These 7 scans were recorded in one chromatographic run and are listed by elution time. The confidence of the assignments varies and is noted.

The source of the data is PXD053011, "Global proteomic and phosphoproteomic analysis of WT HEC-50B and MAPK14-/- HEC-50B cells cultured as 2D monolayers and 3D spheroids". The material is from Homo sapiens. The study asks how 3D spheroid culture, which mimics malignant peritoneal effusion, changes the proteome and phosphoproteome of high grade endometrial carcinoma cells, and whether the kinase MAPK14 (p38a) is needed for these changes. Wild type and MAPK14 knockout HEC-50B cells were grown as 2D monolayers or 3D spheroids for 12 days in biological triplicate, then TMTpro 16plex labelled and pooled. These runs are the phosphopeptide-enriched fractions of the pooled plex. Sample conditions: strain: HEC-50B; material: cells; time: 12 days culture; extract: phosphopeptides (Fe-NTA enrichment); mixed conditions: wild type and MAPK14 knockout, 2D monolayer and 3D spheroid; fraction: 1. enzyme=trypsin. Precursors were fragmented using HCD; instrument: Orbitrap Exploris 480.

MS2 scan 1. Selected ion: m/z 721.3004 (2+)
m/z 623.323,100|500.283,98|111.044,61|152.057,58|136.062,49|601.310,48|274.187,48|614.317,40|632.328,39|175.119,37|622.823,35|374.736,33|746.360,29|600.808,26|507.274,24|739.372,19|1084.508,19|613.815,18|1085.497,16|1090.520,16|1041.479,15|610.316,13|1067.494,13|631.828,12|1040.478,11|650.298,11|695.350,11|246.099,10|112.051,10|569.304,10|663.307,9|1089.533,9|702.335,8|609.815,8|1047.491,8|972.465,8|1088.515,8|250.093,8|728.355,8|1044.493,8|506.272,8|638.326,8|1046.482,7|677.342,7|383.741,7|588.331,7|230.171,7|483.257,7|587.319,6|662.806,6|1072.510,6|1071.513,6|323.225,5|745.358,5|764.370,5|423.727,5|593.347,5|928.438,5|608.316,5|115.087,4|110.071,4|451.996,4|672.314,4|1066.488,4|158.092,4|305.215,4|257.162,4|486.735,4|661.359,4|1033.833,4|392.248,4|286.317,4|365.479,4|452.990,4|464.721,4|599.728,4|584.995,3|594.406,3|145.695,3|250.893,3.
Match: [TMTpro]-SDTS[Phospho]S[Phospho]PEVR
P(correct): 0.90
Alternatives: [TMTpro]-SDT[Phospho]SS[Phospho]PEVR (prob. 0.05)
Too few site-determining ions to place the modification firmly.
Precursor error: +0.2 ppm
Bond coverage: 6 of 8
Organism: Homo sapiens
Ion assignments under the best match: 158.092 (y1-NH3), 175.119 (y1), 257.162 (y2-NH3), 274.187 (y2), 305.215 (intact tag), 392.248 (b1), 483.257 (y4-NH3), 500.283 (y4), 507.274 (b2), 569.304 (y5-H3PO4), 608.316 (b3), 672.314 (p-H3PO4(2+)), 677.342 (b4-H3PO4)

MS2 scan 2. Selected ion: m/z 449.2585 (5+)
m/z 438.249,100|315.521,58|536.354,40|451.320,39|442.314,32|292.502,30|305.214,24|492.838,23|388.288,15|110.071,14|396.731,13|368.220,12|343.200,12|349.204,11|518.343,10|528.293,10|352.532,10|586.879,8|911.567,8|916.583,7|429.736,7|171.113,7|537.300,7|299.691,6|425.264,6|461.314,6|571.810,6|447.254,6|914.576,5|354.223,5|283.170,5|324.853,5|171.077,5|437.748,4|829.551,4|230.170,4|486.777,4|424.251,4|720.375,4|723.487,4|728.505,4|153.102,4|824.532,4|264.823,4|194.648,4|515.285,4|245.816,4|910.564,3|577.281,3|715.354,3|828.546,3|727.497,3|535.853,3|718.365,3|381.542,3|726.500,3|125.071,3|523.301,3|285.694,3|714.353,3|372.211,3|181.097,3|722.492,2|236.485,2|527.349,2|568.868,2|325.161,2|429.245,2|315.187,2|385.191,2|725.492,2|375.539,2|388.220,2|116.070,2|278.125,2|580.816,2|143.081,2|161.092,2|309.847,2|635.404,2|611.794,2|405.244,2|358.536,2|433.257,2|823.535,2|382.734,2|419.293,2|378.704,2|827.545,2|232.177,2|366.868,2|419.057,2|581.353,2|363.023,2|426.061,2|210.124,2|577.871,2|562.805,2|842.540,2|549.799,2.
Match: [TMTpro]-RHHGT[Phospho]PTSTK[TMTpro]K[TMTpro]
P(correct): 0.98
Precursor error: -0.2 ppm
Bond coverage: 10 of 10
Organism: Homo sapiens
Ion assignments: 110.071 (immonium H), 245.816 (b3(3+)), 264.823 (b4(3+)), 299.691 (b2(2+)), 305.214 (intact tag), 325.161 (b5(3+)), 368.220 (b3(2+)), 388.220 (b4-NH3(2+)), 396.731 (b4(2+)), 438.249 (b5-H3PO4(2+)), 442.314 (y2(2+)), 451.320 (y1), 461.314 (b1), 486.777 (b6-H3PO4(2+)), 492.838 (y3(2+)), 527.349 (y4-H2O(2+)), 536.354 (y4(2+)), 537.300 (b7-H3PO4(2+)), 577.281 (b7-H2O(2+)), 577.871 (y5-H2O(2+)), 580.816 (b8-H3PO4(2+)), 581.353 (b2-NH3), 586.879 (y5(2+)), 635.404 (y6(2+))

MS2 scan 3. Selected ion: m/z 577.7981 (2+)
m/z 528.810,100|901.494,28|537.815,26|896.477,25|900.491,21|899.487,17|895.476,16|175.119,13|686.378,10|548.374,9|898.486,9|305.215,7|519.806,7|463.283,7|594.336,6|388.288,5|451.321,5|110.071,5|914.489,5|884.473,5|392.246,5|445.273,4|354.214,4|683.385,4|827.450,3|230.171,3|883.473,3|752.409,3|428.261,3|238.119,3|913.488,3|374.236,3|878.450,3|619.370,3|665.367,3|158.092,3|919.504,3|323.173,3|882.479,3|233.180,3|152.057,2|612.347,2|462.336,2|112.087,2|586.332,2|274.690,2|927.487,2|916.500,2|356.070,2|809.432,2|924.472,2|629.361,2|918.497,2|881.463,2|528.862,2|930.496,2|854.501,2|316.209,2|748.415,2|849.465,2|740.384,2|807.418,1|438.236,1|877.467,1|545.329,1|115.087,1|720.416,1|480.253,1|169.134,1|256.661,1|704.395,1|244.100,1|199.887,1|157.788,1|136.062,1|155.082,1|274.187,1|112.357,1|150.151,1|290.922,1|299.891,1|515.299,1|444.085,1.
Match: [TMTpro]-SAPS[Phospho]GPVR
P(correct): 0.60
Alternatives: [TMTpro]-S[Phospho]APSGPVR (prob. 0.40)
Too few site-determining ions to place the modification firmly.
Organism: Homo sapiens
Ion assignments under the best match: 112.087 (immonium R-NH3), 158.092 (y1-NH3), 175.119 (y1), 274.187 (y2), 305.215 (intact tag), 354.214 (y3-NH3), 392.246 (b1), 428.261 (y4), 445.273 (b2-H2O), 463.283 (b2), 528.810 (p-H3PO4(2+)), 594.336 (y6-H3PO4), 629.361 (b4-H3PO4), 665.367 (y7-H3PO4), 686.378 (b5-H3PO4)

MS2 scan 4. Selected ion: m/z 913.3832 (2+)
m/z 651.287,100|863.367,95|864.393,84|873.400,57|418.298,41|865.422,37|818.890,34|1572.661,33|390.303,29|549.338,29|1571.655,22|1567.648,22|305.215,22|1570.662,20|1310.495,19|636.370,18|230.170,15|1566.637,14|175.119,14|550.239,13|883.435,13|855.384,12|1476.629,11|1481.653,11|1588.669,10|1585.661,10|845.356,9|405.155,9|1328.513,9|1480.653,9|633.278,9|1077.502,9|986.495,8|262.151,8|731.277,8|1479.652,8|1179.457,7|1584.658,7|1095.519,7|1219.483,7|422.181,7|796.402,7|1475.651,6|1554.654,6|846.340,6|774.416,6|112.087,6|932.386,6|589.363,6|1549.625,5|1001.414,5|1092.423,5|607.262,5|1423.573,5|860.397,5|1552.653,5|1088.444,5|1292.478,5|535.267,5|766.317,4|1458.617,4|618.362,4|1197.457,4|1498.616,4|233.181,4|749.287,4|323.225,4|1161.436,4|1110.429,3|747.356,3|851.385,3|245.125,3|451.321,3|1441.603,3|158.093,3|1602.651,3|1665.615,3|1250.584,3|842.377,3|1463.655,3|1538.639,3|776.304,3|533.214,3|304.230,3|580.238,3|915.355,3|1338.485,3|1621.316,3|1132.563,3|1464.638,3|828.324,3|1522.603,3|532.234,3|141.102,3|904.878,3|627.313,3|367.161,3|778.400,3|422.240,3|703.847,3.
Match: [TMTpro]-IMSC[Carbamidomethyl]S[Phospho]PDTQC[Carbamidomethyl]SR
P(correct): 0.99
Precursor error: -0.7 ppm
Bond coverage: 11 of 11
Organism: Homo sapiens
Ion assignments: 112.087 (immonium R-NH3), 158.093 (y1-NH3), 175.119 (y1), 245.125 (y2-NH3), 262.151 (y2), 305.215 (intact tag), 390.303 (a1), 405.155 (y3-NH3), 418.298 (b1), 422.181 (y3), 532.234 (y4-H2O), 533.214 (y4-NH3), 549.338 (b2), 550.239 (y4), 618.362 (b3-H2O), 633.278 (y5-H2O), 636.370 (b3), 651.287 (y5), 749.287 (y6-NH3), 766.317 (y6), 796.402 (b4), 845.356 (y7-H2O), 846.340 (y7-NH3), 863.367 (y7), 864.393 (p-H3PO4(2+)), 865.422 (b5-H3PO4), 932.386 (y8-H3PO4), 1077.502 (b7-H3PO4), 1092.423 (y9-H3PO4), 1179.457 (y10-H3PO4), 1310.495 (y11-H3PO4)

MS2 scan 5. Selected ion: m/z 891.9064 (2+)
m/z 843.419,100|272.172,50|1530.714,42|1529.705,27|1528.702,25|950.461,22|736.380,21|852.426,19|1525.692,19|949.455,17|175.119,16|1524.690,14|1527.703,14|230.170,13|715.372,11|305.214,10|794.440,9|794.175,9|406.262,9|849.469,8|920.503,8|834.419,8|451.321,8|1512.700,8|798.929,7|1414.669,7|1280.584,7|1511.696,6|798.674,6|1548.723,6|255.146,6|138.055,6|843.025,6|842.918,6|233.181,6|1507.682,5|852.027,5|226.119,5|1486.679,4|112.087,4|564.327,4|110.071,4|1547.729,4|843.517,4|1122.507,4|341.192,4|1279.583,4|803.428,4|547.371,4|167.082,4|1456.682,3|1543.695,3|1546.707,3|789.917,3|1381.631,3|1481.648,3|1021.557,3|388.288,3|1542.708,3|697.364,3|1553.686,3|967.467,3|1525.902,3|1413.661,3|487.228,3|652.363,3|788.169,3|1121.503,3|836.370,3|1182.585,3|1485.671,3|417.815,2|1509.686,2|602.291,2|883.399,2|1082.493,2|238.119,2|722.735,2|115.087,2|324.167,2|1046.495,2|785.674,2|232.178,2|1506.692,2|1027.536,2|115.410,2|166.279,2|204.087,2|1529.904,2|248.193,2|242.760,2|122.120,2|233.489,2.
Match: [TMTpro]-TGTGDIATC[Carbamidomethyl]YS[Phospho]PR
P(correct): 0.99
Precursor error: +0.1 ppm
Bond coverage: 8 of 12
Organism: Homo sapiens
Ion assignments: 112.087 (immonium R-NH3), 175.119 (y1), 255.146 (y2-NH3), 272.172 (y2), 305.214 (intact tag), 341.192 (y3-H3PO4), 406.262 (b1), 564.327 (b3), 736.380 (b5), 836.370 (y7-H3PO4), 842.918 (p-H3PO4(2+)), 849.469 (b6), 883.399 (p-NH3(2+)), 920.503 (b7), 949.455 (y8-H3PO4), 1021.557 (b8), 1121.503 (y10-H3PO4), 1279.583 (y12-H3PO4), 1413.661 (b11-H3PO4)

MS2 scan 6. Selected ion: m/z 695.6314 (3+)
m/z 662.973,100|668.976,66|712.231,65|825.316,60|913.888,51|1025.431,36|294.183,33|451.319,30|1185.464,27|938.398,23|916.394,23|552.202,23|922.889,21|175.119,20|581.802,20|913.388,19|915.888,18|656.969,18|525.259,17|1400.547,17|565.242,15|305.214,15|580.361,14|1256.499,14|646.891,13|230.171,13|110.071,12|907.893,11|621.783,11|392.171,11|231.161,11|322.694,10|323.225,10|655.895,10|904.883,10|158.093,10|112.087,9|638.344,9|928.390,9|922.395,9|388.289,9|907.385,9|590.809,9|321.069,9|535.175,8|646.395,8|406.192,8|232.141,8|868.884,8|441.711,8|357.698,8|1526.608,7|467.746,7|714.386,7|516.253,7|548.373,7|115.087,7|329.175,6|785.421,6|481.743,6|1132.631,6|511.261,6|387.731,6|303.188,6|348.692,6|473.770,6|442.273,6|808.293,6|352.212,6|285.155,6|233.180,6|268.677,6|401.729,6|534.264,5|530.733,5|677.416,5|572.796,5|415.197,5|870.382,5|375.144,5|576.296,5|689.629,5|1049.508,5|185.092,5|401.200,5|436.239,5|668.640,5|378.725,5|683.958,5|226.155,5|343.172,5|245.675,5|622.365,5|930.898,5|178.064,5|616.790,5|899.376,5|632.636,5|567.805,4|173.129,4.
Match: [TMTpro]-RGS[Phospho]GSAC[Carbamidomethyl]SLLC[Carbamidomethyl]C[Carbamidomethyl]C[Carbamidomethyl]GR
P(correct): 0.98
Precursor error: -1.1 ppm
Bond coverage: 12 of 14
Organism: Homo sapiens
Ion assignments: 112.087 (immonium R-NH3), 158.093 (y1-NH3), 175.119 (y1), 231.161 (b1(2+)), 232.141 (y2), 294.183 (b3-H3PO4(2+)), 305.214 (intact tag), 321.069 (C[Carbamidomethyl]C[Carbamidomethyl] internal), 322.694 (b4-H3PO4(2+)), 343.172 (b3(2+)), 375.144 (y3-NH3), 392.171 (y3), 401.729 (b6-H3PO4(2+)), 406.192 (b5-H2O(2+)), 415.197 (b5(2+)), 441.711 (b6-H2O(2+)), 481.743 (b7-H3PO4(2+)), 525.259 (b8-H3PO4(2+)), 530.733 (b7(2+)), 535.175 (y4-NH3), 552.202 (y4), 565.242 (b8-H2O(2+)), 581.802 (b9-H3PO4(2+)), 621.783 (b9-H2O(2+)), 638.344 (b10-H3PO4(2+)), 662.973 (p-H3PO4(3+)), 689.629 (p-H2O(3+)), 712.231 (y5), 808.293 (y6-NH3), 825.316 (y6), 938.398 (y7), 1025.431 (y8), 1049.508 (b8-H3PO4), 1185.464 (y9), 1256.499 (y10), 1400.547 (y12), 1526.608 (y14-H3PO4)

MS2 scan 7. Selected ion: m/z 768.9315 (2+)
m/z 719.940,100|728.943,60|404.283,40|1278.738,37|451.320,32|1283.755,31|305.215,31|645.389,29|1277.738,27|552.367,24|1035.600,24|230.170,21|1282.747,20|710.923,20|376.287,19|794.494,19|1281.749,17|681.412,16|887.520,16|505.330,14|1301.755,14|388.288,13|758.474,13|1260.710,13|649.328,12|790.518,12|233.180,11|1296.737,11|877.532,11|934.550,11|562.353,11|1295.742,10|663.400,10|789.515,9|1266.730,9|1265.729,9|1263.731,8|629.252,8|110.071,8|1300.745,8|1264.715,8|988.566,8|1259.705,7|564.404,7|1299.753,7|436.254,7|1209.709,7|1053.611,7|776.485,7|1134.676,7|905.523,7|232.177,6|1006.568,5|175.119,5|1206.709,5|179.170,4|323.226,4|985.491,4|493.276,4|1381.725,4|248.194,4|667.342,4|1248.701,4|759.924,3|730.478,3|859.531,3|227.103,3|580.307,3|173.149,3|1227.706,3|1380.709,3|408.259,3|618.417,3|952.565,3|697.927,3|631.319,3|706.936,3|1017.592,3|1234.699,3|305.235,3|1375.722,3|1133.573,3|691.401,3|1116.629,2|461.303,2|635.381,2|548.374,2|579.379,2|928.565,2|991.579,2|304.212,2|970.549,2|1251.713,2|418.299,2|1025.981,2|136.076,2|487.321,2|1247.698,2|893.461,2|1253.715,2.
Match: [TMTpro]-VTGT[Phospho]LETK[TMTpro]
P(correct): 0.99
Precursor error: +1.8 ppm
Bond coverage: 7 of 7
Organism: Homo sapiens
Ion assignments: 305.215 (intact tag), 376.287 (a1), 404.283 (b1), 451.320 (y1), 487.321 (b2-H2O), 505.330 (b2), 552.367 (y2), 562.353 (b3), 645.389 (b4-H3PO4), 663.400 (y3-H2O), 681.412 (y3), 719.940 (p-H3PO4(2+)), 758.474 (b5-H3PO4), 759.924 (p-H2O(2+)), 776.485 (y4-H2O), 794.494 (y4), 877.532 (y5-H3PO4), 887.520 (b6-H3PO4), 934.550 (y6-H3PO4), 985.491 (b6), 988.566 (b7-H3PO4), 1035.600 (y7-H3PO4), 1133.573 (y7)